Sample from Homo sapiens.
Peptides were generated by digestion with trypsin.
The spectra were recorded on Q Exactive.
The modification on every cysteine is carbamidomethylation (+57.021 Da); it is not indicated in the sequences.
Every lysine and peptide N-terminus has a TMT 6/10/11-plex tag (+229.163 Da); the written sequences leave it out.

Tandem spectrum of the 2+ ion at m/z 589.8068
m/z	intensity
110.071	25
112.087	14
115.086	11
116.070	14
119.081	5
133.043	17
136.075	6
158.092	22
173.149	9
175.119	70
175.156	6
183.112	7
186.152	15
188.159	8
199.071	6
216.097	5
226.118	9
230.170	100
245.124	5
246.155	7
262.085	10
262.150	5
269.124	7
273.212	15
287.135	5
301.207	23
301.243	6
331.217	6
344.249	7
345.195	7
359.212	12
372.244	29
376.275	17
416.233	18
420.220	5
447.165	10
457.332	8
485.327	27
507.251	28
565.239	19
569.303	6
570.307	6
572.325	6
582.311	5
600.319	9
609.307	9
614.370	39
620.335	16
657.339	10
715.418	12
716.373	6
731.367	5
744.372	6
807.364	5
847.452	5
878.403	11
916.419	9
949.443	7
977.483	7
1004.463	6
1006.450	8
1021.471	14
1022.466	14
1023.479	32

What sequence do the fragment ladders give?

The precursor at m/z 589.8068, charge 2+, has a neutral mass of 1177.599 Da.

The y-ion series, read from the C-terminus, with a start of 19.018 (water plus a proton):
y1 175.119: +156.101 = R
y ion 565.239: +390.120 = a gap, not read here
y ion 807.364: +242.125 = perhaps E + L/I (order unknown)
y ion 878.403: +71.039 = A
Mass difference, last y ion to MH+: 300.20 = A with the terminal +229.16

The b-ion series, read from the N-terminus, with a start of 1.007 (one proton):
b1 301.207: +300.200 = A with the terminal +229.16
b2 372.244: +71.037 = A
b3 485.327: +113.083 = L/I
b4 614.370: +129.043 = E
b5 715.418: +101.048 = T
Mass difference, last b ion to MH+ minus H2O: 445.18 = a gap, not read here

Joining the ladders at b 715.418 and y 175.119: 289.08 = perhaps C(+57.02) + E (order unknown)

Putting the steps together: AALET<289.08>R. This is not a full sequence. I and L are not distinguished.

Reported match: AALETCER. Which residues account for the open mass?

C(+57.02)E weighs 289.073, for the gap of 289.08.
Calculated mass 1177.596 Da; observed 1177.599 Da.

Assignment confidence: near certain, 99%
Interpreted peaks: 112.087 = imm R-NH3, 133.043 = imm C(cam), 158.092 = y(1)-NH3, 175.119 = y(1), 230.170 = cleaved tag, 273.212 = a(1), 287.135 = y(2)-NH3, 301.207 = b(1), 344.249 = a(2), 372.244 = b(2), 447.165 = y(3)-NH3, 457.332 = a(3), 485.327 = b(3), 565.239 = y(4), 614.370 = b(4), 715.418 = b(5), 807.364 = y(6), 878.403 = y(7)